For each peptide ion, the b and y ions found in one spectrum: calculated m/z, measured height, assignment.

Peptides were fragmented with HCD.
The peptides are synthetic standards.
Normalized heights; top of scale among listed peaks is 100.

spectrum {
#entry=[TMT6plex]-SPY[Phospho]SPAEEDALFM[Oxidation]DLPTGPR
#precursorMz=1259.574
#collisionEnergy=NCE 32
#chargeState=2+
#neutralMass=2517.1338
|m/z|intensidad %|asignación|
|:---|:---|:---|
|272.172|4|y(2)|
|317.202|100|b(1)|
|329.193|10|y(3)|
|527.294|26|y(5)|
|640.378|81|y(6)|
|657.285|7|b(3)|
|744.317|11|b(4)|
|755.405|6|y(7)|
|902.440|4|y(8)|
|912.407|9|b(6)|
|1041.449|8|b(7)|
|1049.508|7|y(9)|
|1101.477|7|y(19) 2+|
|1162.593|4|y(10)|
|1170.492|4|b(8)|
|1233.630|17|y(11)|
|1285.519|22|b(9)|
|1348.657|4|y(12)|
|1356.556|5|b(10)|
|1469.640|7|b(11)|
|1477.699|3|y(13)|
|1616.708|2|b(12)|
|1774.832|3|y(16)|
|1878.771|4|b(14)|
}

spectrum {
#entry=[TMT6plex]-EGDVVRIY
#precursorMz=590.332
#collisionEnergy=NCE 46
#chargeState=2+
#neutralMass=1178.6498
|m/z|intensidad %|asignación|
|:---|:---|:---|
|182.081|3|y(1)|
|295.165|2|y(2)|
|359.213|6|b(1)|
|416.234|4|b(2)|
|443.253|4|b(6) 2+|
|451.266|3|y(3)|
|531.261|100|b(3)|
|550.335|3|y(4)|
|630.330|38|b(4)|
|649.403|16|y(5)|
|729.398|10|b(5)|
|821.452|6|y(7)|
}

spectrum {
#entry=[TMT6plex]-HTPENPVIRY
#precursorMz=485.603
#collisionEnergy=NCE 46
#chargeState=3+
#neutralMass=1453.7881
|m/z|intensidad %|asignación|
|:---|:---|:---|
|182.081|2|y(1)|
|184.118|20|b(1) 2+|
|234.642|8|b(2) 2+|
|283.168|4|b(3) 2+|
|324.197|4|y(5) 2+|
|338.182|13|y(2)|
|347.690|2|b(4) 2+|
|367.229|100|b(1)|
|451.266|33|y(3)|
|468.277|53|b(2)|
|550.335|31|y(4)|
|647.388|60|y(5)|
|694.372|7|b(4)|
|761.430|15|y(6)|
|808.415|5|b(5)|
|890.473|4|y(7)|
|987.526|2|y(8)|
}

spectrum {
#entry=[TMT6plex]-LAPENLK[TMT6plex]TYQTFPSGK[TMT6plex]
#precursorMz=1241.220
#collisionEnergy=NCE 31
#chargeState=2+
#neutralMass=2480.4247
|m/z|intensidad %|asignación|
|:---|:---|:---|
|343.254|26|b(1)|
|376.276|12|y(1)|
|414.291|54|b(2)|
|433.297|12|y(2)|
|511.344|1|b(3)|
|520.329|2|y(3)|
|617.382|100|y(4)|
|640.387|11|b(4)|
|744.945|2|b(9) 2+|
|754.430|7|b(5)|
|764.450|21|y(5)|
|807.966|7|y(10) 2+|
|808.974|6|b(10) 2+|
|859.498|10|b(11) 2+|
|864.508|5|y(11) 2+|
|865.498|21|y(6)|
|867.514|11|b(6)|
|921.530|14|y(12) 2+|
|933.032|20|b(12) 2+|
|981.559|2|b(13) 2+|
|993.557|12|y(7)|
|1025.075|4|b(14) 2+|
|1034.578|78|y(14) 2+|
|1053.585|5|b(15) 2+|
|1070.096|51|y(15) 2+|
|1156.620|15|y(8)|
|1224.772|20|b(7)|
|1257.668|18|y(9)|
|1325.819|9|b(8)|
|1488.883|6|b(9)|
|1614.926|8|y(10)|
|1616.941|8|b(10)|
|1717.989|9|b(11)|
|1728.010|3|y(11)|
|1842.053|3|y(12)|
|1865.057|14|b(12)|
}